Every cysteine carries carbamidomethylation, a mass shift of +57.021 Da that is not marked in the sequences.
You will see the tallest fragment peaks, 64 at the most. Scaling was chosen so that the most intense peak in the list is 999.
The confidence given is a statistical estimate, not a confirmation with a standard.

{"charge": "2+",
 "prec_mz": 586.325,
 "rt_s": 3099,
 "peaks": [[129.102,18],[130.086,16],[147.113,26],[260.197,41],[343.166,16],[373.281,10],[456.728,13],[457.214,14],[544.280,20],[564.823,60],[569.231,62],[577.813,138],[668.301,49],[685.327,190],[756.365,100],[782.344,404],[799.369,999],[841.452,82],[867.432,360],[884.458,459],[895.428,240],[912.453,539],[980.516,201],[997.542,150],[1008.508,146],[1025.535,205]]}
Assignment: (+43.01)-REQEVNILK, probability 0.60; something unlisted, probability 0.40
Measured neutral mass: 1170.635 Da
Ion assignments: y1-H2O at 129.102; y1-NH3 at 130.086; y1 at 147.113; y2 at 260.197; b5++ at 343.166; y3 at 373.281; b7++ at 456.728; b3 at 457.214; b4-NH3 at 569.231; precursor-NH3++ at 577.813; b5-NH3 at 668.301; b5 at 685.327; b6-NH3 at 782.344; b6 at 799.369; a7 at 884.458; b7-NH3 at 895.428; b7 at 912.453; a8 at 997.542; b8-NH3 at 1008.508; b8 at 1025.535

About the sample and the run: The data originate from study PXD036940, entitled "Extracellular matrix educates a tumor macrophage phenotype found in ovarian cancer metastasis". Biological source: Homo sapiens. Protein digestion was performed with trypsin. The mass spectrometer used for acquisition was Q Exactive.